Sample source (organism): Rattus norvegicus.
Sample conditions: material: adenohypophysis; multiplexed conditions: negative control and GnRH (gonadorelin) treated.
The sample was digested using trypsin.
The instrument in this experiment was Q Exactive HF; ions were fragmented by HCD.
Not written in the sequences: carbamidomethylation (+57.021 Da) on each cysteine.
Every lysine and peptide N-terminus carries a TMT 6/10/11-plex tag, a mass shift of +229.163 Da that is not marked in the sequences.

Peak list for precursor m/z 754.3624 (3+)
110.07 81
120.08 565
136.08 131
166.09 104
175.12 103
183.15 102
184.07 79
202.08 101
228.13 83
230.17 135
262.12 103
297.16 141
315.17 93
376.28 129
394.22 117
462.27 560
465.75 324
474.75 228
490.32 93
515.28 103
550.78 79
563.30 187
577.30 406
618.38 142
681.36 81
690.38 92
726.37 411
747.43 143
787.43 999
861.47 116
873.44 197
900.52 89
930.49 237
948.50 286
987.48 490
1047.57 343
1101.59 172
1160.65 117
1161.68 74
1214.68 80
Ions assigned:
m/z 110.07: imm. H
m/z 120.08: imm. F
m/z 136.08: imm. Y
m/z 166.09: y1
m/z 230.17: whole tag
m/z 563.30: b3
m/z 726.37: b4
m/z 873.44: b5
m/z 987.48: b6
Call: AFDYFNLAANAGNSHAMAF (fairly confident)
Modifications: only the fixed ones
Precursor mass error: +3.5 ppm
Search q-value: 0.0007
Protein: Protein sel-1 homolog 1 (Sel1l, Q80Z70)
Taxon: Rattus norvegicus
Observed mass: 2260.065 Da
Residues the ladder does not order: A1-D3, L7-A18